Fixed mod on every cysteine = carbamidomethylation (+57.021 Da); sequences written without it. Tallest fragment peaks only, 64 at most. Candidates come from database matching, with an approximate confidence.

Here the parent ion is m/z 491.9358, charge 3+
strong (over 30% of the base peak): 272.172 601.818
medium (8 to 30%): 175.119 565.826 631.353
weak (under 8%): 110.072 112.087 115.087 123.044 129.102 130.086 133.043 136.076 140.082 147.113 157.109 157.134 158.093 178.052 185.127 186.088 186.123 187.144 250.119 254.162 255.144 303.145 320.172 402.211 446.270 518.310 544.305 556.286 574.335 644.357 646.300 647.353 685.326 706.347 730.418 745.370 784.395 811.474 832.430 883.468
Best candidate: YRVVEANVRDPR
Assignment confidence: 99%
Formula: C63H104N22O19; Mass error: +0.5 ppm; Bonds covered: 7 of 11; From protein: Uncharacterized protein (LtaPh_3431100, A0A640KRZ0)
Annotated peaks: 272.17 is y2, 601.82 is b10^2+, 175.12 is y1, 303.15 is b2-NH3, 255.14 is y2-NH3, 136.08 is immonium Y, 832.43 is b7, 186.09 is internal AN, 254.16 is y2-H2O, 647.35 is b5, 158.09 is y1-NH3, 112.09 is immonium R-NH3, 544.31 is b9^2+, 518.31 is b4, 402.21 is b3-NH3, 320.17 is b2, 157.11 is y1-H2O
Another precursor seems to contribute: KANATCVVGGASAIR (3+), giving 446.27 is y4, 574.34 is y6, 631.35 is y7, 646.30 is b6, 730.42 is y8, 745.37 is b7

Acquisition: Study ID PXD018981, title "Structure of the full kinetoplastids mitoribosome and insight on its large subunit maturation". Species in the dataset: Leishmania tarentolae and Trypanosoma cruzi cruzi. Proteolysis was carried out with trypsin. Tandem mass spectra were obtained on Q Exactive by means of HCD fragmentation.